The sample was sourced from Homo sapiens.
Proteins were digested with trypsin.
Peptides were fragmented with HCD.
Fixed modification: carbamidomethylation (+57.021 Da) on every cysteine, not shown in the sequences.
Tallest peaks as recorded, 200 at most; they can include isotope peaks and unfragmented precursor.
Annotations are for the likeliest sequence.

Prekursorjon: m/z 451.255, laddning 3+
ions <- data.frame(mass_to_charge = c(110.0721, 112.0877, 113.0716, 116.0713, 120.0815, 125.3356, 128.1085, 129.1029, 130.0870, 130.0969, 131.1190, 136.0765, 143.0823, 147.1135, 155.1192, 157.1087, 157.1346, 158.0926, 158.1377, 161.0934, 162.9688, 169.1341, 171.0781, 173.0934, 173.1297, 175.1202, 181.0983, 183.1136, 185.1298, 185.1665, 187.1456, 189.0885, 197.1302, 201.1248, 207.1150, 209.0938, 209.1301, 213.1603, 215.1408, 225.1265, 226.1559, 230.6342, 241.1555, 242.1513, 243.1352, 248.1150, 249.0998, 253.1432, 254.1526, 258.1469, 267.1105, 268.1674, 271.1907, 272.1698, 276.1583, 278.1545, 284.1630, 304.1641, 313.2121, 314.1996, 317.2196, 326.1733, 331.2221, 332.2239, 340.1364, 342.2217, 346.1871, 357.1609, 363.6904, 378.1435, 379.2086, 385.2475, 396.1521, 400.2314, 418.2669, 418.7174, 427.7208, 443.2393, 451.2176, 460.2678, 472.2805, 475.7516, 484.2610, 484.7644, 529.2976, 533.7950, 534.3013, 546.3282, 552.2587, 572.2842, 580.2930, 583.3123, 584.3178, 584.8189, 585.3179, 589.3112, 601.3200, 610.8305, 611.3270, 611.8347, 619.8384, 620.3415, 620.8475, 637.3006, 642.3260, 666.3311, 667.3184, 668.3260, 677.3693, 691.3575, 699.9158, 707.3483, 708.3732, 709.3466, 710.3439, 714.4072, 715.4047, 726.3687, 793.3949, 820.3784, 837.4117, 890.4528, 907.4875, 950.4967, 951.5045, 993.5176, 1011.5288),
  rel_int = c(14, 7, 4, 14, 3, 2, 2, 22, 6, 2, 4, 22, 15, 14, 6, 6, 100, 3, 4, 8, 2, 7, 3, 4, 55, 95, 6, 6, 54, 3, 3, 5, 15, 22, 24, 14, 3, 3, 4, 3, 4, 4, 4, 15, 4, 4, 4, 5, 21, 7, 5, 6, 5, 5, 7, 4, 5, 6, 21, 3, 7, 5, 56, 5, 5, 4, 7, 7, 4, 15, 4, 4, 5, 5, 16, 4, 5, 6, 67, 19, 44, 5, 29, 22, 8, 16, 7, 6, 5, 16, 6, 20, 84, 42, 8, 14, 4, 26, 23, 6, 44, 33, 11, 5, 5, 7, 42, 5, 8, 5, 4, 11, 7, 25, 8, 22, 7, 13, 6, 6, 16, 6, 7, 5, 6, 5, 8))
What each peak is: a(2) at 157.1346 | y(1) at 175.1202 | y(9)^2 at 584.3178 | y(2) at 331.2221 | TV-CO internal at 173.1297 | b(2) at 185.1298 | y(10)^2 at 619.8384 | y(9)^2 M+1 at 584.8189 | y(10)^2 M+1 at 620.3415 | y(7)^2 at 484.2610 | y(10)-H2O^2 at 610.8305 | y(5)-NH3 at 709.3466 | y(10)-H2O^2 M+1 at 611.3270 | TV internal at 201.1248 | y(7)^2 M+1 at 484.7644 | y(2)-H2O at 313.2121 | y(3) at 460.2678 | y(4)-NH3 at 572.2842 | y(8)^2 at 533.7950 | LQ internal at 242.1513 | HEE-H2O internal at 378.1435 | imm(H) at 110.0721 | y(4) at 589.3112 | y(5) at 726.3687 | y(10)^2 M+2 at 620.8475 | y(9)^2 M+2 at 585.3179 | y(5)-NH3 M+1 at 710.3439 | imm(R-NH3) at 112.0877 | y(8)^2 M+1 at 534.3013 | y(1)-H2O at 157.1087 | y(3)-NH3 at 443.2393 | b(3)-H2O at 268.1674 | TV-H2O internal at 183.1136 | y(2) M+1 at 332.2239 | HEER internal at 552.2587 | y(7)-NH3^2 at 475.7516 | HEE internal at 396.1521 | HE internal at 267.1105 | y(6)^2 at 427.7208 | y(5)^2 at 363.6904 | HE-H2O internal at 249.0998 | y(6)-H2O^2 at 418.7174 | LQH internal at 379.2086 | y(3)^2 at 230.6342 | AT internal at 173.0934 | b(4) at 385.2475 | a(2) M+1 at 158.1377 | y(1)-NH3 at 158.0926 | y(2)-NH3 at 314.1996 | VL internal at 213.1603 | VL-CO internal at 185.1665
Matches: {"IATVLQHEERR": 0.99}
Chemical formula: C57H98N20O18
Monoisotopic mass: 1350.7368 Da
Bond coverage: 10 of 10
Protein's organism: Homo sapiens
Neutral mass: 1350.743 Da
Order not fixed by the main ion series: none